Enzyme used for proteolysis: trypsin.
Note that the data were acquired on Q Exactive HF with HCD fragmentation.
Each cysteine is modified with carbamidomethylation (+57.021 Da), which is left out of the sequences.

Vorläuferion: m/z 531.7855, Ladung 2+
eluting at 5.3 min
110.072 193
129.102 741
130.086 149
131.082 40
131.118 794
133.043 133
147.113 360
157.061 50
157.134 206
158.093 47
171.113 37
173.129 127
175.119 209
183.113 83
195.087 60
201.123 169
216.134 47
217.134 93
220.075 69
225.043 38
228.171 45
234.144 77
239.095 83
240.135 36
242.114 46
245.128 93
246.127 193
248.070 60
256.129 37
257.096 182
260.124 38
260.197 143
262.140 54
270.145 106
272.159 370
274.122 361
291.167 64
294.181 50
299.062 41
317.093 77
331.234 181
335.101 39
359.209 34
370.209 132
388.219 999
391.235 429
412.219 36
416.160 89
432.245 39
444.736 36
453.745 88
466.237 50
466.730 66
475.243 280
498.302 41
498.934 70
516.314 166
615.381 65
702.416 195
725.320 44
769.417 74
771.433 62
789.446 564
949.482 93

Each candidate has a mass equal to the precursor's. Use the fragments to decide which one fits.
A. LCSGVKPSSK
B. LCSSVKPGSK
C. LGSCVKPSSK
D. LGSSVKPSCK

B fits best.

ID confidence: firm
Assigned peaks:
y1	147.113
y2	234.144
y3	291.167
y4	388.219
y5	516.314
y6	615.381
y7	702.416
y8	789.446
y9	949.482
y9(2+)	475.243
b2	274.122
y1-H2O	129.102
y1-NH3	130.086
y2-H2O	216.134
y4-H2O	370.209
y5-H2O	498.302
y8-H2O	771.433
y9-H2O(2+)	466.237
y9-NH3(2+)	466.730
a2	246.127
internal CS-CO	220.075
internal VK	228.171
internal PGS	242.114
internal CS	248.070
internal CSS-H2O	317.093
internal CSS	335.101
imm. C(cam)	133.043